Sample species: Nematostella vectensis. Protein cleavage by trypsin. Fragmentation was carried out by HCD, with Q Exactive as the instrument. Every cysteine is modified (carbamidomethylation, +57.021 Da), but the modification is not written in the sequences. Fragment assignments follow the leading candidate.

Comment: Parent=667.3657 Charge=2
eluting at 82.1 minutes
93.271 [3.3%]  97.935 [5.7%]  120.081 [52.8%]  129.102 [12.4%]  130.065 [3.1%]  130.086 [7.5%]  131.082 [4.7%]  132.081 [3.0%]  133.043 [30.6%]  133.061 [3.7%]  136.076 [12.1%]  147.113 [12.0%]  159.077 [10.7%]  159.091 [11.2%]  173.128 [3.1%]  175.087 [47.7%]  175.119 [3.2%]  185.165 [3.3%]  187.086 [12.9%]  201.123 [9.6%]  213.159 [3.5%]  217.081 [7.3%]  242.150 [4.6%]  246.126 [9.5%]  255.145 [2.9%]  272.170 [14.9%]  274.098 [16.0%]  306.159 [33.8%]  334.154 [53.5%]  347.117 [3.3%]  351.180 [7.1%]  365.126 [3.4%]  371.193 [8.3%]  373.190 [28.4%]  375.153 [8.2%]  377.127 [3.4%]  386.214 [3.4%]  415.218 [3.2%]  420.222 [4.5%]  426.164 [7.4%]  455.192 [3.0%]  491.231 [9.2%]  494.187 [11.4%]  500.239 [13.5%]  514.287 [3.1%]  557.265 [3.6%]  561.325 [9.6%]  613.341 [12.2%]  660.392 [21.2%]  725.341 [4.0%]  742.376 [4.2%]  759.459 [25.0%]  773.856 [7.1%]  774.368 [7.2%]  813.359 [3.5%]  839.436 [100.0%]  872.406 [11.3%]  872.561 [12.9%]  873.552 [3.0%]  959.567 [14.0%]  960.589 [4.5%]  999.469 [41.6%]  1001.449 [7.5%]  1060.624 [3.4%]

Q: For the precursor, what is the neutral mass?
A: Mass (neutral) 1332.717 Da, computed as (m/z − 1.00728) × 2.

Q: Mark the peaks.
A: y1 +K 147.113; y5 561.325; y6 +V 660.392; y7 +V 759.459; y9 +SI 959.567; y10 +T 1060.624; b2 +TG 159.077; b4 +DT 375.153; y1-H2O 129.102; y1-NH3 130.086; a2 131.082

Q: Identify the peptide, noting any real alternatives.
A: TGDTSIVVSDIVK
Reliability: high

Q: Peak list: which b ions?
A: b2 and b4.